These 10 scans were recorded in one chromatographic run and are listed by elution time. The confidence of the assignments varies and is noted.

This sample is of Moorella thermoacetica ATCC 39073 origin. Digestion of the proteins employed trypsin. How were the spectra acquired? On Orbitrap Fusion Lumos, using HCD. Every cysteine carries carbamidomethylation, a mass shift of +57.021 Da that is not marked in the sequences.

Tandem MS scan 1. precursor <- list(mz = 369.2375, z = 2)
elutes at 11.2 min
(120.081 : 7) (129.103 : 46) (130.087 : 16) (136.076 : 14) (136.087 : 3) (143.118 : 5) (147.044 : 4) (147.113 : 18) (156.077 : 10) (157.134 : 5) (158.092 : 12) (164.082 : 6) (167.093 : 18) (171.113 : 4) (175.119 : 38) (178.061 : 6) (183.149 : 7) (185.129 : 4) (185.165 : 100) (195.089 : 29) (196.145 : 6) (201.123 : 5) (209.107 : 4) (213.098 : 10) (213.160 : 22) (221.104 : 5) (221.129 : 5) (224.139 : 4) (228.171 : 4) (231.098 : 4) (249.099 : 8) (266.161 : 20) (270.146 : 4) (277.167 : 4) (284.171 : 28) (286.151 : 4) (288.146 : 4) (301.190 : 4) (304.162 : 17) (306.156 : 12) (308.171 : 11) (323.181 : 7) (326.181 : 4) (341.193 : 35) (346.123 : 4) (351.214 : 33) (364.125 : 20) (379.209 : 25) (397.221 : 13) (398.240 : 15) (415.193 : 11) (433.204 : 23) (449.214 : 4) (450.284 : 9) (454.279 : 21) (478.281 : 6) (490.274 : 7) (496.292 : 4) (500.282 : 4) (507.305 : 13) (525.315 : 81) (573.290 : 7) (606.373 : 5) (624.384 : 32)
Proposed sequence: IVALGHK
Assignment confidence: 0.95
Intensity explained: 50%; Organism: Moorella thermoacetica; Observed mass: 736.460 Da
Marked peaks:
- y1-H2O, 129.103
- y1-NH3, 130.087
- y1, 147.113
- a2, 185.165
- b2, 213.160
- y2-H2O, 266.161
- y2, 284.171
- int. LGH, 308.171
- y3-H2O, 323.181
- y3, 341.193
- int. ALGH, 379.209
- y4, 454.279
- y5, 525.315
- y6, 624.384

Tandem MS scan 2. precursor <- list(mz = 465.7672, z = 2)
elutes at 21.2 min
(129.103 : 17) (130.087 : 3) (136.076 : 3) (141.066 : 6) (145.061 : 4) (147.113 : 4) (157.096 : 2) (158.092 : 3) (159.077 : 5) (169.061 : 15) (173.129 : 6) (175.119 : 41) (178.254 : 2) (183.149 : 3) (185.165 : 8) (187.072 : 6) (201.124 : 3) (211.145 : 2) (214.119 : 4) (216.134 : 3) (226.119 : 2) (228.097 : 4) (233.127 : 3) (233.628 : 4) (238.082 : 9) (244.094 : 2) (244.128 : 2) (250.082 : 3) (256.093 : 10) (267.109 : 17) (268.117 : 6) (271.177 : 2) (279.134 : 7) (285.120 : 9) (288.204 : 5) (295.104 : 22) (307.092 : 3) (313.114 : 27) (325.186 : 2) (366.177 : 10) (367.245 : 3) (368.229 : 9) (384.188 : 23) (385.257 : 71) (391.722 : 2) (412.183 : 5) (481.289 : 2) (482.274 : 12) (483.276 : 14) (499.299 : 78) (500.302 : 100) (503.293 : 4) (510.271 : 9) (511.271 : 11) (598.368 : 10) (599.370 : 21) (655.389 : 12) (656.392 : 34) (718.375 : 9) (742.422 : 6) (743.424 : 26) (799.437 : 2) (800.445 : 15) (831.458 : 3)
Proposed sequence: VLNENLTK
Assignment confidence: 0.50
Observed mass: 929.520 Da
Marked peaks:
- y1-H2O, 129.103
- y1-NH3, 130.087
- y1, 147.113
- a2, 185.165
- y6, 718.375
- y7, 831.458
Looks chimeric with: EGSGVNPLR, charge 2, m/z 464.75; its peaks: y1 175.119, b2 187.072, y2 288.204, y3 385.257, y4 499.299, y5 598.368, y6 655.389, y7 742.422, y8 799.437

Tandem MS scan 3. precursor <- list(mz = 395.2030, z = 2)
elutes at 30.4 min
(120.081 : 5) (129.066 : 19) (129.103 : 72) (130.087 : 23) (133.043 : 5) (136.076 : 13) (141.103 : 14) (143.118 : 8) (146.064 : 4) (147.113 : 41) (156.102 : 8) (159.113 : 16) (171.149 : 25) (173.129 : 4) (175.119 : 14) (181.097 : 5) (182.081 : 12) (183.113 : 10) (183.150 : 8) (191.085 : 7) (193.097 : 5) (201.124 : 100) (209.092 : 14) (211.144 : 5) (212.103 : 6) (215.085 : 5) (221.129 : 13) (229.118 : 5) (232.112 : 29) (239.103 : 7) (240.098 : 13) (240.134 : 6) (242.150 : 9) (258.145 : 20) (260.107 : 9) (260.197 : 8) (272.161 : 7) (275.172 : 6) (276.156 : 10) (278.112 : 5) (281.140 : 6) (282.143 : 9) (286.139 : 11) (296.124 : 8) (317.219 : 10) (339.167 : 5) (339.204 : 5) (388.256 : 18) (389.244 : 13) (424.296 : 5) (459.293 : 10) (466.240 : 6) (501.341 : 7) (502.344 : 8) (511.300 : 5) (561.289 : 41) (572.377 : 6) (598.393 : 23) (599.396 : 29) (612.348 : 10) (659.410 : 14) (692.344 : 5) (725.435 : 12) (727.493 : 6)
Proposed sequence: DIGDLEK
Assignment confidence: 0.70
Observed mass: 788.391 Da
Marked peaks:
- y1-H2O, 129.103
- y1-NH3, 130.087
- y1, 147.113
- a2, 201.124
- b2, 229.118
- a3, 258.145
- y2, 276.156
- b3, 286.139
- y3, 389.244
- y5, 561.289
Looks chimeric with: EQVVKPLAGLK, charge 3, m/z 394.58; its peaks: y2 260.197, y3 317.219, y4 388.256, y5 501.341, y6 598.393

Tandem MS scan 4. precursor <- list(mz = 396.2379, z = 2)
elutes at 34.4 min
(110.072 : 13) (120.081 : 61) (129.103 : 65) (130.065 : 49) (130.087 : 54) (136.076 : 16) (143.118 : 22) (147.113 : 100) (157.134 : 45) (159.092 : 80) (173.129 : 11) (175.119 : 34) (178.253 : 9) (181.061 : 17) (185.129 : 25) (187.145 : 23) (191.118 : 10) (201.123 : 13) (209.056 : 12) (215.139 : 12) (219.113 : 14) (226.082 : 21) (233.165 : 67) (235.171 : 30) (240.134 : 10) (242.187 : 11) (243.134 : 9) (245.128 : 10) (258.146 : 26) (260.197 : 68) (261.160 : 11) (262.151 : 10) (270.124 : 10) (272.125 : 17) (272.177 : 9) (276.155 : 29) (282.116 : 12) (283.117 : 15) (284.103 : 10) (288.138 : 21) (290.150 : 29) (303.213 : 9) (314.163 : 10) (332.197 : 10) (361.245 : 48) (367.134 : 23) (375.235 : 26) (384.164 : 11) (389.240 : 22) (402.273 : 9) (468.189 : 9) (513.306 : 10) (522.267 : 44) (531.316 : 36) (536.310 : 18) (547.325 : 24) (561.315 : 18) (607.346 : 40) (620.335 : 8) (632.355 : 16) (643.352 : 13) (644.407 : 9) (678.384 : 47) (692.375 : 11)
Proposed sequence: LAAFIEK
Assignment confidence: 0.90
Intensity explained: 36%; Observed mass: 790.461 Da
Marked peaks:
- imm. F, 120.081
- y1-H2O, 129.103
- y1-NH3, 130.087
- y1, 147.113
- a2, 157.134
- b2, 185.129
- y2-H2O, 258.146
- y2, 276.155
- int. AAF, 290.150
- int. AFI, 332.197
- y3, 389.240
- y4, 536.310
- y5, 607.346
- y6, 678.384

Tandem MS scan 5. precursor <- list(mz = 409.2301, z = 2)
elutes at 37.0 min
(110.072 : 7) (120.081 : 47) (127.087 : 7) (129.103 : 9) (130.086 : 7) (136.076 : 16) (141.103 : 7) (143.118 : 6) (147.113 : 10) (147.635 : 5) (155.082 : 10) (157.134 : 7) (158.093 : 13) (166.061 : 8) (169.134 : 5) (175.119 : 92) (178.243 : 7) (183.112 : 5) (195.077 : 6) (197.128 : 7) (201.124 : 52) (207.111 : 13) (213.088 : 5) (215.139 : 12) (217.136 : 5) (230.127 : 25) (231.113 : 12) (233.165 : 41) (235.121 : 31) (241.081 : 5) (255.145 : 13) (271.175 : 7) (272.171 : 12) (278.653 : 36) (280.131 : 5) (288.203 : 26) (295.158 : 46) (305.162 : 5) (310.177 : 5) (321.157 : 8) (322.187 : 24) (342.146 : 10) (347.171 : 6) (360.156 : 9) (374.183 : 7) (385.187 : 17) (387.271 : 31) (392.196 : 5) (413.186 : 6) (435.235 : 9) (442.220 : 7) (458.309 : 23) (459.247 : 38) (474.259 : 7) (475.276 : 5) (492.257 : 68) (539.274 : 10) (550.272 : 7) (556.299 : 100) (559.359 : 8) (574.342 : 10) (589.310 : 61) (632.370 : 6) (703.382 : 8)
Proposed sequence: no peptide assigned
Observed mass: 816.446 Da

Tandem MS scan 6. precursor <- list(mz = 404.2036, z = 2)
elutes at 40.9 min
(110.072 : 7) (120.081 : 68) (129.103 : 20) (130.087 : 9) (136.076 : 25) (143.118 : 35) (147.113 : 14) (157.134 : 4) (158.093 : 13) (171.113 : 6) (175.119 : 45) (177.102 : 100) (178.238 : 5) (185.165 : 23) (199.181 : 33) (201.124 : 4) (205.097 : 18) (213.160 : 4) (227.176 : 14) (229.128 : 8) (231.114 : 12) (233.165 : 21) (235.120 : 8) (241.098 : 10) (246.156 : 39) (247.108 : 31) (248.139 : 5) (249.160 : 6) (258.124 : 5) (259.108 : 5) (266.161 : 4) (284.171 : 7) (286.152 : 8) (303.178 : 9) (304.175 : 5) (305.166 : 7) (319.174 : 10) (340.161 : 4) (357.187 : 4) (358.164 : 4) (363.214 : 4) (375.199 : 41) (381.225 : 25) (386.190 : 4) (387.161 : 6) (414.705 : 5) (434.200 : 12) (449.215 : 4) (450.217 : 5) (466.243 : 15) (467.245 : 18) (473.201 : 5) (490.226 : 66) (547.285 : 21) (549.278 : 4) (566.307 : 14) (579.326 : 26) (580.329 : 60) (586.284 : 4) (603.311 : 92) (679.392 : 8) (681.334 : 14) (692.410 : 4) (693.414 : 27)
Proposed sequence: GFLDEAR
Assignment confidence: 0.90
Intensity explained: 44%; Observed mass: 806.393 Da
Marked peaks:
- imm. F, 120.081
- y1-NH3, 158.093
- y1, 175.119
- a2, 177.102
- b2, 205.097
- y2-NH3, 229.128
- y2, 246.156
- y3-H2O, 357.187
- int. LDE, 358.164
- y3, 375.199
- y4-NH3, 473.201
- y4, 490.226
- y5-NH3, 586.284
- y5, 603.311

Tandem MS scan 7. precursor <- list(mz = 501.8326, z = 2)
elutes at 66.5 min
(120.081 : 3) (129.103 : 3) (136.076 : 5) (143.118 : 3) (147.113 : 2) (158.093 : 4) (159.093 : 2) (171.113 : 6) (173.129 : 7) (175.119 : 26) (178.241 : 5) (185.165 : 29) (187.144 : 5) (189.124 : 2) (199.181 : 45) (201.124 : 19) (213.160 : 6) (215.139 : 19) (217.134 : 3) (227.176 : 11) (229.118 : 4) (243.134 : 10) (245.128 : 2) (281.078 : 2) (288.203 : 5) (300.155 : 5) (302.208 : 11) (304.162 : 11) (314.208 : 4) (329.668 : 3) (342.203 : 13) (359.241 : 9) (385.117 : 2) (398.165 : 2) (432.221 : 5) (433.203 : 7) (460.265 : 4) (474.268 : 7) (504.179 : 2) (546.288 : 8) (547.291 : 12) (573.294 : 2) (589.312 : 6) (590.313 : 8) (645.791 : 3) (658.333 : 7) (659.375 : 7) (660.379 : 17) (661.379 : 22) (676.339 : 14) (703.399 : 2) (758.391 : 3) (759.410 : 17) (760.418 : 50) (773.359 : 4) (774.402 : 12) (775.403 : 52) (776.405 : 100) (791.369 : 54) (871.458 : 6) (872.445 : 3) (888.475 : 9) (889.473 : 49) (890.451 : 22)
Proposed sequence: no peptide assigned
Observed mass: 1001.651 Da
Part of the spectrum fits: LLDLIEER, charge 2, m/z 500.79; its peaks: y1 175.119, b2 227.176, y2 304.162, b3 342.203, y3 433.203, y4 546.288, y5 659.375, y6 774.402

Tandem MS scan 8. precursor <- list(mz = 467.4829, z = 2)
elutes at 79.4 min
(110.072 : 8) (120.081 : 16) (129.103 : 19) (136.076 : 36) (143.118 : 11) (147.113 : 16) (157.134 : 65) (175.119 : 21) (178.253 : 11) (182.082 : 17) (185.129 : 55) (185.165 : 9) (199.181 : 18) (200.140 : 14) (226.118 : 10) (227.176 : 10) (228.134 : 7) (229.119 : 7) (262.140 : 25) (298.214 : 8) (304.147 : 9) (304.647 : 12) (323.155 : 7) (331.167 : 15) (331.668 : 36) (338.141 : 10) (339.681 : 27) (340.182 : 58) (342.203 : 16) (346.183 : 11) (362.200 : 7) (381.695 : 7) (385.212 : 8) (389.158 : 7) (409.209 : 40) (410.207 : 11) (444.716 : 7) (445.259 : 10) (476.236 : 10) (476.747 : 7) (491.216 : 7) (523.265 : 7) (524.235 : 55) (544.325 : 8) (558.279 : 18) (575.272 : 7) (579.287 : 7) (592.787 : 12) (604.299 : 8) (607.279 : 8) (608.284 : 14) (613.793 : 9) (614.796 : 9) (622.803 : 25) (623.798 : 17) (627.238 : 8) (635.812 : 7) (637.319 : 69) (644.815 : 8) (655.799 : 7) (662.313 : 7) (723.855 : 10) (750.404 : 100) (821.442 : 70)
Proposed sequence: no reliable match
Observed mass: 932.951 Da

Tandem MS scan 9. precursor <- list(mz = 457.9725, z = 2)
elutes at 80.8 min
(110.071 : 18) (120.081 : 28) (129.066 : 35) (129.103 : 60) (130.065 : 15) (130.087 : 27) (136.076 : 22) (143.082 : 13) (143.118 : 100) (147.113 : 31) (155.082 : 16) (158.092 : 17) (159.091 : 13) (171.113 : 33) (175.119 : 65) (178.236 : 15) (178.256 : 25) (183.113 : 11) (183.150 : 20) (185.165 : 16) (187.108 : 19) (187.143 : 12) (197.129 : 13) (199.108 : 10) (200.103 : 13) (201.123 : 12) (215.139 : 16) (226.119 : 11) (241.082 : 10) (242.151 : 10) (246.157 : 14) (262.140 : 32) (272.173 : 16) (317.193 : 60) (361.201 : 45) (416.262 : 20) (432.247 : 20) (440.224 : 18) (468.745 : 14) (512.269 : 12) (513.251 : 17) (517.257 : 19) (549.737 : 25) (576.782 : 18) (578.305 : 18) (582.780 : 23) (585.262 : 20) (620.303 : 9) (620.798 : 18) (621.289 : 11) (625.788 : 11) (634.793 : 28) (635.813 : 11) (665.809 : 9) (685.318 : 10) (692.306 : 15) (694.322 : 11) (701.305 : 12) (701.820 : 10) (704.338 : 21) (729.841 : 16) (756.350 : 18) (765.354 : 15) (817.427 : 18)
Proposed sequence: unidentified
Observed mass: 913.930 Da

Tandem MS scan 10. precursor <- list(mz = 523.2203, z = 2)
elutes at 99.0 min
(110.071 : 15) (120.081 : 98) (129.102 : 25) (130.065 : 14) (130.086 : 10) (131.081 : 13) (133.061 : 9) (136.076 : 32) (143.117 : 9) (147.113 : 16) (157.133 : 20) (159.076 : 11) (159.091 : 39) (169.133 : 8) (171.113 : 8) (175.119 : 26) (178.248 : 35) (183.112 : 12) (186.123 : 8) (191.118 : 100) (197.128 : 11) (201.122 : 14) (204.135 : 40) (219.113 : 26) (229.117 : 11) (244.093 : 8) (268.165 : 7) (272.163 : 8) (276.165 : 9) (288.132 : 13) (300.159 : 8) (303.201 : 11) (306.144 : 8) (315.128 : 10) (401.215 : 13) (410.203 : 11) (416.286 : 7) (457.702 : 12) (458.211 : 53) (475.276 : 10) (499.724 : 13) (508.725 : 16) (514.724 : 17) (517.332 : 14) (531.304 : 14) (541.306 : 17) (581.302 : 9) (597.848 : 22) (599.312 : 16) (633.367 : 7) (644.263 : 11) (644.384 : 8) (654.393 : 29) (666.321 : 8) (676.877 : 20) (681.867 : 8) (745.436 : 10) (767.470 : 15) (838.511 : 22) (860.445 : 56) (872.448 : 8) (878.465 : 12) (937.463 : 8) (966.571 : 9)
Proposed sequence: no peptide assigned
Observed mass: 1044.426 Da